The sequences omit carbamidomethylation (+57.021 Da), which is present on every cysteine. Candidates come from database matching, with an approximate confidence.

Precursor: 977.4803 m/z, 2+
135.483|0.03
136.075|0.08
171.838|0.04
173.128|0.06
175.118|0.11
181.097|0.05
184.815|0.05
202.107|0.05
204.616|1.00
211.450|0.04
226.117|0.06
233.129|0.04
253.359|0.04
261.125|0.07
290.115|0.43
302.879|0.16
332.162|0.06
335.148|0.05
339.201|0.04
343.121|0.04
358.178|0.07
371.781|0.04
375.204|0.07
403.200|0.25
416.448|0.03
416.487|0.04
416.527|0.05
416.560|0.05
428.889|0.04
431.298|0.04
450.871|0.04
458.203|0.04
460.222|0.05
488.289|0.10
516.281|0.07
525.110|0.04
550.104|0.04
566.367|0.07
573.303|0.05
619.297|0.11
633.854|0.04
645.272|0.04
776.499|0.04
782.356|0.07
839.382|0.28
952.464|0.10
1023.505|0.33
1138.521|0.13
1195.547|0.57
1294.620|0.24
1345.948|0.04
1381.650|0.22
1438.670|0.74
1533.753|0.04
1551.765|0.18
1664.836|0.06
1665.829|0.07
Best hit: AAM(ox)LLGSVGDALGYGNICR
Assignment confidence: firm
Mods: oxidation on M3
Calculated mass: 1952.9448 Da
Share of listed intensity explained: 66%
Bond coverage: 14 of 18
From protein: Inactive ADP-ribosyltransferase ARH2 (Adprhl1, Q8BGK2)
Position in protein: 6-24
Order taken from the database: A1-M3, G15-I17
Fragment ions: 175.118 y1 | 335.148 y2 | 619.297 y5 | 782.356 y6 | 839.382 y7 | 952.464 y8 | 1023.505 y9 | 1138.521 y10 | 1195.547 y11 | 1294.620 y12 | 1381.650 y13 | 1438.670 y14 | 1551.765 y15 | 1664.836 y16 | 290.115 b3 | 403.200 b4 | 516.281 b5 | 573.303 b6 | 1533.753 y15-H2O | 226.117 b3-CH4SO | 339.201 b4-CH4SO | 375.204 a4 | 488.289 a5 | 233.129 internal M(ox)L-CO | 261.125 internal M(ox)L | 332.162 internal AM(ox)L | 136.075 Y immonium | 1665.829 y16 isotope

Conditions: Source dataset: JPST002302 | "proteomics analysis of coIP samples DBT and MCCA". Origin (species): Mus musculus. Recorded for this sample: genotype: wild type; treatment: anti-DBT antibody pull-down. The proteins had been digested by trypsin. The measurements used Q Exactive as the mass spectrometer and HCD for fragmentation.